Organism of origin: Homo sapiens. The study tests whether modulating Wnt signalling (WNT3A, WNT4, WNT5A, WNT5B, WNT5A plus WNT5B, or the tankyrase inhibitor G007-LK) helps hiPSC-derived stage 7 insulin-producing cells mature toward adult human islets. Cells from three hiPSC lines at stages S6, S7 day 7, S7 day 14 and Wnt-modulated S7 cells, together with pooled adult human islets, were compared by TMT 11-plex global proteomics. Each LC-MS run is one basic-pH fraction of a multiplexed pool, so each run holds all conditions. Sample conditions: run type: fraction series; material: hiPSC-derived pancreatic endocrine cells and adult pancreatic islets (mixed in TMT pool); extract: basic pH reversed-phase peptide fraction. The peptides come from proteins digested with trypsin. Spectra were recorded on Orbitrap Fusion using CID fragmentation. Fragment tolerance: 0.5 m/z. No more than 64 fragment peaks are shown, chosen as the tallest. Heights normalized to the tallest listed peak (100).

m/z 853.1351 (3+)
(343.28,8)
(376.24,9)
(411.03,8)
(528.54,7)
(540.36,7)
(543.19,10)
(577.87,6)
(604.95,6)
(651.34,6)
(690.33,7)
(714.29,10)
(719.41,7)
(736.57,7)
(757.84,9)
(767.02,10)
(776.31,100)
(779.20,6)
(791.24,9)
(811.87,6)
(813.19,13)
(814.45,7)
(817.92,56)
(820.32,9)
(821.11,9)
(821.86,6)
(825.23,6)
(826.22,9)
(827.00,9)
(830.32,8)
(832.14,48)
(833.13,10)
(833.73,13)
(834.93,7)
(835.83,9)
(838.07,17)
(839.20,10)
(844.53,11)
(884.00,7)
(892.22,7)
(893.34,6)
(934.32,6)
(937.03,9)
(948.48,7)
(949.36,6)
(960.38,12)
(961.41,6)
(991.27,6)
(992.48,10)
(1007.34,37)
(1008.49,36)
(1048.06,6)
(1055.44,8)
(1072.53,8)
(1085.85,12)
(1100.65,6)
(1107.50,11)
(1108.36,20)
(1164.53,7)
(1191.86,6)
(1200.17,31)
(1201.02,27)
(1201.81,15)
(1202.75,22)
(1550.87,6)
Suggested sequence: (tmt)-IAEFTTN(deam)LTEEEEK(tmt)SK(tmt)
Match confidence: very likely
Could also be: none in contention
Modifications: a TMT 6/10/11-plex tag on the N-terminus, deamidation on N7, a TMT 6/10/11-plex tag on K14 and a TMT 6/10/11-plex tag on K16 | Precursor error: +2.2 ppm | Bond coverage: 11 of 15 | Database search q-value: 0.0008 | Protein match: Myosin-9 (MYH9, P35579) | Location: 1001-1016 | Observed mass: 2556.383 Da | Order taken from the database: T9-E13
Identified fragments:
343.28: b1
376.24: y1
411.03: y3^2
543.19: b3
690.33: b4
719.41: y8^2
767.02: y9-H2O^2
776.31: y9^2
791.24: b5
820.32: y3
833.73: y10^2
884.00: y11^2
1007.34: b7
1048.06: b14^2
1072.53: y14^2
1108.36: y15^2
1550.87: y9